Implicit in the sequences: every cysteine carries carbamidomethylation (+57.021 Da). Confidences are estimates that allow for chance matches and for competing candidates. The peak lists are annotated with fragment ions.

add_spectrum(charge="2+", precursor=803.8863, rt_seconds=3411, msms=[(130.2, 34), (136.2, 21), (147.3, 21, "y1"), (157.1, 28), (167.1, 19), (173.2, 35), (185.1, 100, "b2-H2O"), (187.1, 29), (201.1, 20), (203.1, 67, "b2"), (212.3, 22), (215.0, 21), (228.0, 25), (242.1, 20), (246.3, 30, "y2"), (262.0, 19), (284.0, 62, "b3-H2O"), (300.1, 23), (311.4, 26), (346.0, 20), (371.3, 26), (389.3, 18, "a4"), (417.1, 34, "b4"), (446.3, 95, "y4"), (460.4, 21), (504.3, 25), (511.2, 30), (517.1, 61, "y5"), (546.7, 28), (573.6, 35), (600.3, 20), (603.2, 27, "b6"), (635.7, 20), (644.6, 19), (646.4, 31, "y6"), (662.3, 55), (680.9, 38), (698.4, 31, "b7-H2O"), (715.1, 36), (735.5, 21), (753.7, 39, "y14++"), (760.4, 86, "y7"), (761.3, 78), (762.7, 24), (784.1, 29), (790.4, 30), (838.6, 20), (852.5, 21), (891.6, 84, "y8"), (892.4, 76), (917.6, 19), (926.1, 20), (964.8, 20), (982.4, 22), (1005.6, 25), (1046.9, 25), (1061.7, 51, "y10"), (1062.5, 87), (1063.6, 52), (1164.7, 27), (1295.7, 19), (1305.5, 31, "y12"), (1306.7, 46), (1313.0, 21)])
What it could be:
  TTVDEGLMNEAAEVK, probability 99%
Molecular formula: C66H111N17O27S; Precursor error: +1.5 ppm; Share of listed intensity explained: 38%; Source protein: Signal recognition particle protein (ffh, A0AAX3WKD7); Location: 195-209; Measured neutral mass: 1605.758 Da

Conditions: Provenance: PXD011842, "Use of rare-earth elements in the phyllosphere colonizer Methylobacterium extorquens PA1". Sample source (organism): Methylorubrum extorquens PA1. The sample: strain: PA1; material: bacterial cells. The protein sample was treated with trypsin for digestion. Which instrument and fragmentation? Orbitrap Fusion and HCD. Expect fragment mass errors of up to 0.5 m/z.